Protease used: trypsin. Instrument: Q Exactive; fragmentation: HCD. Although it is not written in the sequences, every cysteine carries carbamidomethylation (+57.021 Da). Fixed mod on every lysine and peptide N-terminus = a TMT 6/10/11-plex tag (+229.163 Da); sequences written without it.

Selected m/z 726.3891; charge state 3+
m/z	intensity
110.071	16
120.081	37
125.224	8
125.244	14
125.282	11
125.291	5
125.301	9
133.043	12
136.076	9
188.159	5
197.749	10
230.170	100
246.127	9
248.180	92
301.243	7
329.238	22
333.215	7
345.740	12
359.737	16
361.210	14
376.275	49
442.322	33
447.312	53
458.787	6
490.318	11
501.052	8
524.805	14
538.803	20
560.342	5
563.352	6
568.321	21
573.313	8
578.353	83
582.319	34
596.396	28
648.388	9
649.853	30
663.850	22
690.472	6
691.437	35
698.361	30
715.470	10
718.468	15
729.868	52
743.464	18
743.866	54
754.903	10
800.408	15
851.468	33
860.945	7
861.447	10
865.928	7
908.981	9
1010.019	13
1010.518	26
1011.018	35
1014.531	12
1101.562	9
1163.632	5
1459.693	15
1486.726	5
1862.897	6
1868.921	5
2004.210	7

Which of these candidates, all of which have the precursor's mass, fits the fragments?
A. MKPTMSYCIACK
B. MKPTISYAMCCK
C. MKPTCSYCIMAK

C = MKPTCSYCIMAK. Matched fragment ions of the b and y series: 7 for A, 7 for B and 21 for C.

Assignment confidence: very high, 99%
Peaks accounted for:
tag ion 230.170
y3 578.353
b8^2 743.866
y2 447.312
y1 376.275
y4 691.437
b6^2 582.319
y5 851.468
b7^2 663.850
b5^2 538.803
b2^2 359.737
b2 718.468
b9^2 800.408
y10 1459.693
b1 361.210
imm C(cam) 133.043
y6 1014.531
imm Y 136.076
y7 1101.562
y11^2 908.981
b6-18^2 573.313
b10^2 865.928
a1 333.215
b4^2 458.787
a2 690.472
b8 1486.726
b6 1163.632
y3-18 560.342